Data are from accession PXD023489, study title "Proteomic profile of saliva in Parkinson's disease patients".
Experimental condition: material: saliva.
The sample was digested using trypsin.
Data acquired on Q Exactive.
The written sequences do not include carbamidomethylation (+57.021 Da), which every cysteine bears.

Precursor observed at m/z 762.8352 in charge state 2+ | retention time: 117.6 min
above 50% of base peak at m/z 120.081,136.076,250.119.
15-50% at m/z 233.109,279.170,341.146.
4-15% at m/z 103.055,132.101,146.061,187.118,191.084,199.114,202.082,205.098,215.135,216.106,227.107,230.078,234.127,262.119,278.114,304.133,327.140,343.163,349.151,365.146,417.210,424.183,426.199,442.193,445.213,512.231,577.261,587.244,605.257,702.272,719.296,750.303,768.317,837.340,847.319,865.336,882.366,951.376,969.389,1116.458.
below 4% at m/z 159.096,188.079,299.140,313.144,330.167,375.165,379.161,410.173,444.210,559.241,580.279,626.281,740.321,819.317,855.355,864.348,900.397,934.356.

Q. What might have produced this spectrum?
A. NYPENTYYSNFI [confident]

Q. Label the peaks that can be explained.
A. 132.101 = y1 | 279.170 = y2 | 278.114 = b2 | 375.165 = b3 | 719.296 = b6 | 882.366 = b7 | 626.281 = y5-17 | 702.272 = b6-17 | 864.348 = b7-18 | 865.336 = b7-17 | 250.119 = a2 | 202.082 = int SN | 262.119 = int NF | 341.146 = int PEN | 349.151 = int SNF | 365.146 = int YSN | 379.161 = int NTY | 442.193 = int PENT | 605.257 = int PENTY | 768.317 = int PENTYY | 120.081 = imm. F | 136.076 = imm. Y